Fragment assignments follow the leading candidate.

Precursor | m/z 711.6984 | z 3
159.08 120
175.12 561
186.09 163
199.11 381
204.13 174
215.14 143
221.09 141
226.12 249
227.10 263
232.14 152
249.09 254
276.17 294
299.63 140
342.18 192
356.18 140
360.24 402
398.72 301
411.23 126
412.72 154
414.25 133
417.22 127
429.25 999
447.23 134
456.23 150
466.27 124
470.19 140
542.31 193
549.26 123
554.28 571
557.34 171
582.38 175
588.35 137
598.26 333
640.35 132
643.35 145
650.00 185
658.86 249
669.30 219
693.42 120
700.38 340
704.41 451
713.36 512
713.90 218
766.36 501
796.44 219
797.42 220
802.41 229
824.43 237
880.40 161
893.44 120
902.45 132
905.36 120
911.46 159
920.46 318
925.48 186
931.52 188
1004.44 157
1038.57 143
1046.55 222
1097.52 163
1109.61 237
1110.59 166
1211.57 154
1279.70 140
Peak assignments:
175.12 → y1
232.14 → y2
360.24 → y3
588.35 → y5
796.44 → y7
398.72 → y7++
925.48 → y8
1038.57 → y9
1109.61 → y10
640.35 → y12++
797.42 → y15++
650.00 → y18+++
186.09 → b2
470.19 → internal-PEQD
ID: ANPEQDAQGIAIEAHLDKGR
Certainty: 99%
Alternative assignments: none in contention
PTMs: none
Calculated monoisotopic mass: 2132.0610 Da
Precursor mass error: +5.8 ppm
Matched intensity: 22%
Cleavages seen: 11 of 19
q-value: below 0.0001
Protein match: Translation initiation factor IF-2 (infB, A0ABY6IDD9)
Order not shown by the fragments: A1-N2, P3-Q5, D6-Q8, G9-I10, A14-H15, L16-D17
Probably mixed in: ASGGSAESSGNVLVGYGTGAPAAR, 3+, precursor 712.68. Ions: b2 159.08, y4 414.25, y6 542.31, y7 643.35, y8 700.38, b11 905.36, y10 920.46

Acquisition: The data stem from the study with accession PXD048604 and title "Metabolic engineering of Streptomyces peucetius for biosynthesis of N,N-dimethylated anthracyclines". Organism: Streptomyces peucetius subsp. caesius. Protease for the digest: trypsin. How were the spectra acquired? On Q Exactive HF, using HCD.